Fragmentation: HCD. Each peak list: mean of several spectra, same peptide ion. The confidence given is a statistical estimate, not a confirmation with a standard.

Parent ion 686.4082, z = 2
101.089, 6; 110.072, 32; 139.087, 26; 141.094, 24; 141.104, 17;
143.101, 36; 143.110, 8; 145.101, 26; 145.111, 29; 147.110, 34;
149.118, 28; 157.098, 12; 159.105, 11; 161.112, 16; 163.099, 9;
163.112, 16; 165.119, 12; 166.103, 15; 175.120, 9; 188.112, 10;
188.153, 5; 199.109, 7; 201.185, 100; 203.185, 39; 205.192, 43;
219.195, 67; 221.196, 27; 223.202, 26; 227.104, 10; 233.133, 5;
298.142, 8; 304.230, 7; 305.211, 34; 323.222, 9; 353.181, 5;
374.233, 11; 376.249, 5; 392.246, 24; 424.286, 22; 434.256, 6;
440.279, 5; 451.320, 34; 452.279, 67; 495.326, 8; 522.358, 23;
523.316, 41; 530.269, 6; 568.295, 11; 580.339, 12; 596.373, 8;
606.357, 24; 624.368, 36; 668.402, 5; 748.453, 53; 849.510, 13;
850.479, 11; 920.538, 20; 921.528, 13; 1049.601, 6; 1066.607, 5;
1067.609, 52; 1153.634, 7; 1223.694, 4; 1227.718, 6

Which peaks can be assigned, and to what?
451.320 = y1 | 522.358 = y2 | 748.453 = y4 | 849.510 = y5 | 920.538 = y6 | 452.279 = b1 | 523.316 = b2 | 624.368 = b3 | 850.479 = b5 | 606.357 = b3-H2O | 424.286 = a1 | 495.326 = a2 | 596.373 = a3 | 298.142 = int PEA | 305.211 = intact tag | 921.528 = y6 M+1

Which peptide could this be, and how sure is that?
(itraq8)-FATPEAK(itraq8)
Estimated confidence: 99%